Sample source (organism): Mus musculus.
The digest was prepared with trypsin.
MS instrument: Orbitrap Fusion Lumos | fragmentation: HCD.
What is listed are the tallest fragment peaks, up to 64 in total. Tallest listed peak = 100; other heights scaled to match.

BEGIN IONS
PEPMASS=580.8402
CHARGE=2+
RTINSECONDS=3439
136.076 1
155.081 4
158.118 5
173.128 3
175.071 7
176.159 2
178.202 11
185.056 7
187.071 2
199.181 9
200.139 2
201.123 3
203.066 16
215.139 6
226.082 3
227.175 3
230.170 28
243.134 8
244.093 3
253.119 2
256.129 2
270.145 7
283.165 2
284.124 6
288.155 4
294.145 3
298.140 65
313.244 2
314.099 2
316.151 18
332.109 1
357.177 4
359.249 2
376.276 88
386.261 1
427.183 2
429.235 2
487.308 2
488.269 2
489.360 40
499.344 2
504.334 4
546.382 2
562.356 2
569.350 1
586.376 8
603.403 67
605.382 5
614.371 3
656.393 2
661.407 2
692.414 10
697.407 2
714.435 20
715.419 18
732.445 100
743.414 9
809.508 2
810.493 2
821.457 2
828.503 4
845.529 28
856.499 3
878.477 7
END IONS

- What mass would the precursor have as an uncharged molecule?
  It comes to 1159.666 Da, via (m/z − 1.00728) × 2.

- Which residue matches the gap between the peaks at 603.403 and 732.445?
  The gap is 129.042, which matches glutamate (E), residue mass 129.043.

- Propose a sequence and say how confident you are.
  DSLIENLK[TMT6plex]
Match confidence: 99%

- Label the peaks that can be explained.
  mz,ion
732.45,y(4)+
376.28,y(1)+
603.40,y(3)+
298.14,b(3)-H2O+
489.36,y(2)+
845.53,y(5)+
230.17,cleaved tag
714.44,y(4)-H2O+
316.15,b(3)+
715.42,y(4)-NH3+
203.07,b(2)+
199.18,internal LI-CO
243.13,internal IE
586.38,y(3)-NH3+
185.06,b(2)-H2O+
175.07,a(2)+
215.14,internal IE-CO
828.50,y(5)-NH3+
288.16,a(3)+
357.18,internal IEN
201.12,internal SL
226.08,internal EN-H2O
227.18,internal LI
244.09,internal EN
173.13,internal SL-CO
429.24,b(4)+
359.25,y(1)-NH3+

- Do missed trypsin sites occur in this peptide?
  No site was missed.

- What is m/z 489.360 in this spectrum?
  For m/z 489.360, the assignment is y(2)+: the last 2 residues (LK), charge 1+.

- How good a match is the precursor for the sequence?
  Error +0.6 ppm vs. calculated m/z 580.8398.